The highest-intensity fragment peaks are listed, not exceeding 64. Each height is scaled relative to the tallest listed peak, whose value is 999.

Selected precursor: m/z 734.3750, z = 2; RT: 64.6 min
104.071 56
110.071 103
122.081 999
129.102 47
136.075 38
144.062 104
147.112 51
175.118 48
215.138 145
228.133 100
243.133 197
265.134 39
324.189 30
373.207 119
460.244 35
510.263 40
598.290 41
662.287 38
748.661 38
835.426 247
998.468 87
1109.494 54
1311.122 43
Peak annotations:
  147.112 y1 +K
  373.207 y3 +PE
  510.263 y4 +H
  835.426 y7 +PVE
  243.133 b2 +EL
  129.102 y1-H2O
  324.189 b3-H2O
  215.138 a2
  110.071 Imm-H
  136.075 Imm-Y
Interpretation: ELVQYPVEHPEK (90%)
Modifications: none | Monoisotopic mass: 1466.7405 Da | Error: -3.5 ppm | Matched intensity: 38% | Bonds covered: 5 of 11 | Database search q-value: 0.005 | Neutral mass: 1466.735 Da | Order not shown by the fragments: E1-L2, V3-Y5, P6-E8, P10-E11

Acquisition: Sample details: organism: marine phytoplankton community (marine metagenome); material: seawater particulate biomass on GFF filter; setting: coastal Antarctic surface ocean, shipboard incubation; treatment: iron + zinc. Proteolytic enzyme: trypsin. The mass spectrometer was Orbitrap Fusion.